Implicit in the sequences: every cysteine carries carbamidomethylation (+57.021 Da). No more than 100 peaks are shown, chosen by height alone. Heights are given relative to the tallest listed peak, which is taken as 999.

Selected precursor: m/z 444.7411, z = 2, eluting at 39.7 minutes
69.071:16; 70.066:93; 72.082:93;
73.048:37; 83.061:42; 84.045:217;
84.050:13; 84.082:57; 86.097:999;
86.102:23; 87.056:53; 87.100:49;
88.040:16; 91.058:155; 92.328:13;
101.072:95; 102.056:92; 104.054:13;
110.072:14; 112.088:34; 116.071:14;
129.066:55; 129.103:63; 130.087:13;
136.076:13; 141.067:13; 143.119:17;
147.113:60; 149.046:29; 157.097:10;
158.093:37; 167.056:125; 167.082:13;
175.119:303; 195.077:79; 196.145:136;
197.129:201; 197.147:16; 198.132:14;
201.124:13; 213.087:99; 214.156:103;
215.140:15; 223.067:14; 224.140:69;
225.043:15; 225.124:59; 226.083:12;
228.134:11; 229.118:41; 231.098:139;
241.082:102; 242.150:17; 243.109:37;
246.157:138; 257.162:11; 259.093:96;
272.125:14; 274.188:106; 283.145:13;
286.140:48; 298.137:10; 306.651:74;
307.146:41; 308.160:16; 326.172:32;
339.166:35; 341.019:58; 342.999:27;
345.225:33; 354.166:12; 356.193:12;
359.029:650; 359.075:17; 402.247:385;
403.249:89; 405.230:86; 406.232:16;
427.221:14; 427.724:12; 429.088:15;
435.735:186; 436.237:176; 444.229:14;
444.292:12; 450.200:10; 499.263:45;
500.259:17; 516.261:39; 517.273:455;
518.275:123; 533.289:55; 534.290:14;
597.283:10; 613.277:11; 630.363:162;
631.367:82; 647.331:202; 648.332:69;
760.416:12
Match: QLNQMVR, probability 99%
Mods: none; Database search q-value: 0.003; Protein match: Transferrin receptor protein 1 (Tfrc, Q62351); Protein positions: 585-591; Precursor neutral mass: 887.468 Da; Specificity: one end was not made by the enzyme; Order taken from the database: none
What each peak is: 175.119 y1, 274.188 y2, 405.230 y3, 533.289 y4, 647.331 y5, 760.416 y6, 242.150 b2, 356.193 b3, 158.093 y1-NH3, 257.162 y2-NH3, 516.261 y4-NH3, 224.140 b2-H2O, 225.124 b2-NH3, 339.166 b3-NH3, 597.283 b5-H2O, 101.072 a1, 214.156 a2, 435.735 precursor-H2O++, 72.082 Imm-V, 84.045 Imm-Q-NH3, 86.097 Imm-L/I, 87.056 Imm-N, 104.054 Imm-M, 112.088 Imm-R-NH3, 87.100 Imm-L/I 13C, 406.232 y3 13C, 436.237 precursor-H2O++ 13C, 534.290 y4 13C, 648.332 y5 13C

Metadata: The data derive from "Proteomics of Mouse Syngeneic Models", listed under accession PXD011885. Sample source (organism): Mus musculus. The proteins underwent trypsin digestion. For these measurements the instrument was Q Exactive and fragmentation was done by HCD.